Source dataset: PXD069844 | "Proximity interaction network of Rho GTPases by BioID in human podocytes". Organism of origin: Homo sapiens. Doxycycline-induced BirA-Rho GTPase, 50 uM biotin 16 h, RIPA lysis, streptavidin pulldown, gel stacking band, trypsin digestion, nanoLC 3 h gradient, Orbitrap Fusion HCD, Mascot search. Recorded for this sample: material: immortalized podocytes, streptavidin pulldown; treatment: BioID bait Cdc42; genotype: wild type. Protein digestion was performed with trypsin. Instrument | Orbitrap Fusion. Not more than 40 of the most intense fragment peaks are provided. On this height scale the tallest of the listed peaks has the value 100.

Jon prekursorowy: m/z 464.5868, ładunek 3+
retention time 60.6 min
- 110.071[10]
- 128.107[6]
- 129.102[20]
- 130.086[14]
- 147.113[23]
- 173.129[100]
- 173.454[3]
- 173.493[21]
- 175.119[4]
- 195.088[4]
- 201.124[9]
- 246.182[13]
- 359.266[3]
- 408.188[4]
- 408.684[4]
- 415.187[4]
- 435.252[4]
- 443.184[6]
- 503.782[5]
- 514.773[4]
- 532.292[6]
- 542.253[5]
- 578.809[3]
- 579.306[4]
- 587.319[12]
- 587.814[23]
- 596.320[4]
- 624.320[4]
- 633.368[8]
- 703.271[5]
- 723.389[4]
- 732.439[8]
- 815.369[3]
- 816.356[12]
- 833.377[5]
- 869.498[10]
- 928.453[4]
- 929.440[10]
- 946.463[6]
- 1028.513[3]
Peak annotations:
y1+	147.113
y2+	246.182
y3+	359.266
y5+	633.368
y6+	732.439
y7+	869.498
y7++	435.252
y8++	503.782
y9++	532.292
y10++	596.320
b2+	201.124
y1-H2O+	129.102
y1-NH3+	130.086
y10-NH3++	587.814
a2+	173.129
int. GH	195.088
immonium H	110.071
Candidate: SIQGHHVC[Carboxymethyl]LLVK - 99%
Calculated mass: 1390.7391 Da
Error: -0.4 ppm
Cleavages seen: 9 of 11
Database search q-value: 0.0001
Order not shown by the fragments: S1-I2, C8-L9